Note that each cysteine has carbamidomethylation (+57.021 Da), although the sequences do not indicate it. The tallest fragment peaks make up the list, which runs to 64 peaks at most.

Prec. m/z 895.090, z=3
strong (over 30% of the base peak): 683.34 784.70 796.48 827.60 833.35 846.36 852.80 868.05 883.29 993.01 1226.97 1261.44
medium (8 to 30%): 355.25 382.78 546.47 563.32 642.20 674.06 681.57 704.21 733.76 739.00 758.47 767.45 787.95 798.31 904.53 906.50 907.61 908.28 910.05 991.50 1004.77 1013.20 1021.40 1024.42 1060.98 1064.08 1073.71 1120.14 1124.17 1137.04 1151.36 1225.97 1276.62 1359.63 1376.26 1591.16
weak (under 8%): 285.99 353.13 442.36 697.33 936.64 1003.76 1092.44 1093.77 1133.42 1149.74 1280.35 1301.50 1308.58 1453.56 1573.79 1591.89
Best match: ADSHKEQAPKPSEQKDSEQGSGQSK
Assignment confidence: 90%
Mods: none; Chemical formula: C108H175N35O45; Theoretical neutral mass: 2682.2481 Da; Intensity explained: 30%; Bonds covered: 8 of 24; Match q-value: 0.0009; Species: Homo sapiens; Measured neutral mass: 2682.248 Da; Order not fixed by the main ion series: A1-D2, S3-H4, K5-K10, P11-S12, E13-Q14, K15-D16, S17-Q19, G20-Q23, S24-K25
Annotation: 563.32 is y6 | 907.61 is y9 | 1591.89 is y15 | 1137.04 is y21^2 | 833.35 is y23^3 | 1092.44 is b10 | 1276.62 is b12 | 767.45 is b14^2 | 1060.98 is b19^2 | 1225.97 is b23^2 | 739.00 is y14-18^2 | 1573.79 is y15-18 | 1064.08 is y20-18^2 | 1124.17 is b21-18^2 | 758.47 is b14-18^2 or y21^3 | 796.48 is b7 or y15^2

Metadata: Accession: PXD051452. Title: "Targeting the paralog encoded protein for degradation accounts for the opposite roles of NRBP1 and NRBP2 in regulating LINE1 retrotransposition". The sample analysed here came from Homo sapiens. Recorded for this sample: strain: MCF-7; material: cells; extract: immunoprecipitate, in-gel trypsin digest. The sample was digested using trypsin. Fragment masses are of low resolution, good to about 0.5 m/z.